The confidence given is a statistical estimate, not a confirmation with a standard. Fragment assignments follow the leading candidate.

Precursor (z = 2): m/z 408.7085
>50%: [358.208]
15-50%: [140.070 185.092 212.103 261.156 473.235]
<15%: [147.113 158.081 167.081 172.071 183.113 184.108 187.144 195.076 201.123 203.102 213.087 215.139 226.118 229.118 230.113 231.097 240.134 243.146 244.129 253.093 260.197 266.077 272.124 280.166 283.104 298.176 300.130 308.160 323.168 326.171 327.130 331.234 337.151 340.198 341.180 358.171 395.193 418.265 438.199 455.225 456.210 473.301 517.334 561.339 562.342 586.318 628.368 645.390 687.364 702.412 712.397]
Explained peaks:
358.208	y(3)
473.235	y(4)
212.103	int(PN)
261.156	y(2)
586.318	y(5)
213.087	b(2)-H2O
147.113	y(1)
341.180	y(3)-NH3
229.118	int(LD)
244.129	y(2)-NH3
340.198	y(3)-H2O
203.102	a(2)
456.210	y(4)-NH3
201.123	int(LD-CO)
187.144	int(TL-CO)
184.108	int(PN-CO)
326.171	b(3)-H2O
687.364	y(6)
455.225	y(4)-H2O
231.097	b(2)
215.139	int(TL)
243.146	y(2)-H2O
327.130	int(DPN)
Rank 1: ETLDPNK
Confidence in the match: 99%
Modified residues: none; Chemical formula: C34H57N9O14; Precursor error: -0.1 ppm; Share of listed intensity explained: 61%; Bonds covered: 6 of 6; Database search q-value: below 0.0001; Organism: Bdellovibrio bacteriovorus; Measured neutral mass: 815.402 Da; Order not shown by the fragments: none

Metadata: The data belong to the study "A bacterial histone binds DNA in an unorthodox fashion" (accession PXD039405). The sample: organism: Bdellovibrio bacteriovorus; material: cells; extract: whole cell extract; method: Q Exactive, HCD, 120 min gradient. Enzyme: trypsin. The fragments were produced by HCD.